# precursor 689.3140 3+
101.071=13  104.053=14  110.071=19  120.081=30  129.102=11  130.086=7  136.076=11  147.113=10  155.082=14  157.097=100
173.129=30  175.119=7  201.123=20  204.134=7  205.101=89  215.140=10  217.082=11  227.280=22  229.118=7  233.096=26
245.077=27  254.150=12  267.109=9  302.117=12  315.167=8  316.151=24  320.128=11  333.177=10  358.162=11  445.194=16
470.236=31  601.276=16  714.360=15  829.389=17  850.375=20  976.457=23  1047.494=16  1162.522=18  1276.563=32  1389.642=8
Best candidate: TMSLDEINDAFDLMHEGK [0.99]
Share of listed intensity explained: 74%
Precursor neutral mass: 2064.920 Da
Stretches of unproven order: T1-M2, L4-E6
Labelled peaks: 147.113 [y1], 204.134 [y2], 333.177 [y3], 470.236 [y4], 601.276 [y5], 714.360 [y6], 829.389 [y7], 976.457 [y8], 1047.494 [y9], 1162.522 [y10], 1276.563 [y11], 1389.642 [y12], 233.096 [b2], 320.128 [b3], 129.102 [y1-H2O], 130.086 [y1-NH3], 315.167 [y3-H2O], 316.151 [y3-NH3], 302.117 [b3-H2O], 205.101 [a2], 173.129 [internal SL-CO], 201.123 [internal SL], 217.082 [internal DE-CO], 229.118 [internal LD], 245.077 [internal DE], 267.109 [internal HE], 358.162 [internal LDE], 445.194 [internal SLDE], 104.053 [immonium M], 110.071 [immonium H], 120.081 [immonium F]

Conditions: The protease here was trypsin. Fragmentation used: HCD.